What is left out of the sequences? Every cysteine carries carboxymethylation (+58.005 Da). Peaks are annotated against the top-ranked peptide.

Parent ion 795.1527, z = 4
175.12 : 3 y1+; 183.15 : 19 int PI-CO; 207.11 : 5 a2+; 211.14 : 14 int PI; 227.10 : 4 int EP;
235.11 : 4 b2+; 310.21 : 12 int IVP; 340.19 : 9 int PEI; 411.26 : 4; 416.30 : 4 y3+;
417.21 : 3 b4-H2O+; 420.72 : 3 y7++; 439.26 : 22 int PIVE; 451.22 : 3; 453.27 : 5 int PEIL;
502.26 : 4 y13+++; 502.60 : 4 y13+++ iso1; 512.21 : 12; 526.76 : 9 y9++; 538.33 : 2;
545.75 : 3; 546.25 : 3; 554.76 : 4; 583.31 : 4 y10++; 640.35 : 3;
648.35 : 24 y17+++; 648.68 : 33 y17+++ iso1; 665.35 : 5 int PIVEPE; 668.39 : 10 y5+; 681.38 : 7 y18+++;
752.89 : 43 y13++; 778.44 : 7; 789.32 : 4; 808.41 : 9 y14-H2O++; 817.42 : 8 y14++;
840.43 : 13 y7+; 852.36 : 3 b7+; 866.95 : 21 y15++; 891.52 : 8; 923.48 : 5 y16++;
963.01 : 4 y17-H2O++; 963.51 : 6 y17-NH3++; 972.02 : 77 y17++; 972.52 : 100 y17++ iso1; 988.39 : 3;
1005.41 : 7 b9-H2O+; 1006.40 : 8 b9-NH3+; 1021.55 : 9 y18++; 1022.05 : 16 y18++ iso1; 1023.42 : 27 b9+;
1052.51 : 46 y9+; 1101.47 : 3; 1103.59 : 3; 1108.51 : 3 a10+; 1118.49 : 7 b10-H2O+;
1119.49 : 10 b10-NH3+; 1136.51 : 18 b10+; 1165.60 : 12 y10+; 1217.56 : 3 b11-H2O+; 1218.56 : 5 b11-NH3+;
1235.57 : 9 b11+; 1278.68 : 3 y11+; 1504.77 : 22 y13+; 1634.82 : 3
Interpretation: YASICQQNGIVPIVEPEILPDGDHDLKR - confident
PTMs: only the fixed ones
Elemental formula: C139H221N37O46S
Error: +0.2 ppm
Intensity explained: 92%
Backbone bonds with an ion: 16 of 27
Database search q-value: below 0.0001
Observed mass: 3176.582 Da
Residues the ladder does not order: Y1-A2, S3-Q7, N8-G9, P16-E17, P20-D21, G22-D23, H24-D25, L26-K27

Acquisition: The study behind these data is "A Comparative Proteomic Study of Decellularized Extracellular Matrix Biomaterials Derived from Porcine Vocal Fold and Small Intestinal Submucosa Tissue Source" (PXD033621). The biological source of the sample is Sus scrofa. Digestion: trypsin. Instrument = Orbitrap Fusion.